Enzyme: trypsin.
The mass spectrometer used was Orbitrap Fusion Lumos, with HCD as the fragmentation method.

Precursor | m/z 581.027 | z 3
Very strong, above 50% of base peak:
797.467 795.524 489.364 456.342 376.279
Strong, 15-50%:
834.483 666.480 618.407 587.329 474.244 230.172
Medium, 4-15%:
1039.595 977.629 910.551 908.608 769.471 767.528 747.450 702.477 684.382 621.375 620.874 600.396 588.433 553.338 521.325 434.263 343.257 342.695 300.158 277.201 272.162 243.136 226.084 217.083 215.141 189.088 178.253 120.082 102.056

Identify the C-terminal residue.
K, that is, lysine.

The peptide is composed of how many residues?
Number of residues: 11.

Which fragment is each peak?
{"376.279": "y1 +K[+229.1629]", "489.364": "y2 +L", "588.433": "y3 +V", "702.477": "y4 +N", "474.244": "b2 +[+229.1629]-ED", "587.329": "b3 +L", "684.382": "b4 +P", "797.467": "b5 +L", "910.551": "b6 +L", "1039.595": "b7 +E", "769.471": "a5", "215.141": "int. LE-CO", "243.136": "int. LE", "102.056": "Imm-E", "230.172": "intact tag"}

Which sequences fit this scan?
[+229.1629]-EDLPLLENVLK[+229.1629]
Estimated confidence: 99%
Likely interfering peptide: [+229.1629]-ILPIEISEELK[+229.1629], 3+, precursor 581.37. Ions: b2 456.342, y3 618.407, b4 666.480, y4 747.450, b5 795.524, y5 834.483, b6 908.608